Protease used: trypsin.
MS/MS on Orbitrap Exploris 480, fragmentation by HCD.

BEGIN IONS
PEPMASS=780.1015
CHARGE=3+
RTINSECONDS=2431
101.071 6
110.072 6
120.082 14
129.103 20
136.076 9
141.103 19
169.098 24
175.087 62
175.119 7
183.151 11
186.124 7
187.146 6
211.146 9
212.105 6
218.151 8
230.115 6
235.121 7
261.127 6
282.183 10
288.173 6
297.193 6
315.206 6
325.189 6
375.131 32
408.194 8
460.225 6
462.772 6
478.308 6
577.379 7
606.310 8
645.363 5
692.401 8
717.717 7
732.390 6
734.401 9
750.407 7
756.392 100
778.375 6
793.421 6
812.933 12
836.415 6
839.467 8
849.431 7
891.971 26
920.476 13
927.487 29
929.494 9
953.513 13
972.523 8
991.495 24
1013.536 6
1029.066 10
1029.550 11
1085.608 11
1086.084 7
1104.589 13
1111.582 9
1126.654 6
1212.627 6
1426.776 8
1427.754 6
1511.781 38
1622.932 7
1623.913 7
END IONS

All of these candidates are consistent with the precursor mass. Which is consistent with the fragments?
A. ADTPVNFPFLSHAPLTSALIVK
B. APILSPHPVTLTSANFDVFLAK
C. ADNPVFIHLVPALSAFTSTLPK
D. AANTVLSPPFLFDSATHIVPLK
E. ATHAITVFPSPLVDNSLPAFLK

Option B, APILSPHPVTLTSANFDVFLAK. b and y ions matched in the spectrum: 0 for A, 16 for B, 0 for C, 0 for D and 1 for E.

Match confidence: 0.99
Matched peaks:
| m/z | ion |
|---|---|
| 218.15 | y(2) |
| 478.31 | y(4) |
| 577.38 | y(5) |
| 692.40 | y(6) |
| 839.47 | y(7) |
| 953.51 | y(8) |
| 1111.58 | y(10) |
| 1212.63 | y(11) |
| 1426.78 | y(13) |
| 972.52 | y(18)^2+ |
| 1029.07 | y(19)^2+ |
| 1085.61 | y(20)^2+ |
| 169.10 | b(2) |
| 282.18 | b(3) |
| 1126.65 | b(11) |
| 750.41 | b(15)^2+ |
| 129.10 | y(1)-H2O |
| 920.48 | y(17)-NH3^2+ |
| 141.10 | a(2) |
| 110.07 | immonium H |
| 120.08 | immonium F |